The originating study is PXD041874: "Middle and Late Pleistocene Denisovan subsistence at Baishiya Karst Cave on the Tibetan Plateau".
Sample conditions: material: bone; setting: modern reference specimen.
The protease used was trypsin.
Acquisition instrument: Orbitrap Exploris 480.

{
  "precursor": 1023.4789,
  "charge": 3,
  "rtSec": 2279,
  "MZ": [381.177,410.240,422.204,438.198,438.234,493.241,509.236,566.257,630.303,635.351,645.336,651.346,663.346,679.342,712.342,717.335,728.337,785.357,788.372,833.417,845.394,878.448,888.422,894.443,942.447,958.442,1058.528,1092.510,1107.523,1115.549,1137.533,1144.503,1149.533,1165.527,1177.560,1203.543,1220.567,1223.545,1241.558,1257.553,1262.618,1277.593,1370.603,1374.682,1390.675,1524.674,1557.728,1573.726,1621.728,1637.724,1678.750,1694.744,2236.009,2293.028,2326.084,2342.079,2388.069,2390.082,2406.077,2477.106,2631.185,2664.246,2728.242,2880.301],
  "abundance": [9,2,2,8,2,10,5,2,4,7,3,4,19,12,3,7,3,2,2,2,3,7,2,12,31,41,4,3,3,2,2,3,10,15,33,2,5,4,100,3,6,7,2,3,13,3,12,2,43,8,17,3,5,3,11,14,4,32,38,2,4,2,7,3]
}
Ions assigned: [(630.30, "y6"), (717.34, "y7"), (788.37, "y8"), (845.39, "y9"), (958.44, "y10"), (1144.50, "y12"), (1241.56, "y13"), (1370.60, "y14"), (1524.67, "y16"), (1621.73, "y17"), (1678.75, "y18"), (2236.01, "y23"), (2293.03, "y24"), (2406.08, "y25"), (1203.54, "y25 2+"), (2477.11, "y26"), (2631.19, "y28"), (2728.24, "y29"), (438.23, "b5"), (663.35, "b8"), (833.42, "b10"), (1058.53, "b12"), (1115.55, "b13"), (1262.62, "b14"), (1390.68, "b15"), (894.44, "y10-CH4SO"), (1177.56, "y13-CH4SO"), (1223.55, "y13-H2O"), (1557.73, "y17-CH4SO"), (2342.08, "y25-CH4SO"), (2388.07, "y25-H2O"), (2664.25, "y29-CH4SO"), (2880.30, "y31-H2O"), (645.34, "b8-H2O"), (410.24, "a5"), (635.35, "a8"), (381.18, "internal-PPGE"), (422.20, "internal-P[Oxidation]GPPG"), (438.20, "internal-PGEPG"), (493.24, "internal-P[Oxidation]GPPGA")]
Match: GLP[Oxidation]GPPGAP[Oxidation]GPQGFQGPPGEPGEP[Oxidation]GASGPM[Oxidation]GPR
ID confidence: 40%
Next best: GLP[Oxidation]GPPGAP[Oxidation]GPQGFQGPPGEPGEP[Oxidation]GASGP[Oxidation]MGPR (confidence 15%); GLP[Oxidation]GPPGAP[Oxidation]GPQGFQGPPGEPGEP[Oxidation]GASGPMGP[Oxidation]R (confidence 15%); none of these (confidence 30%)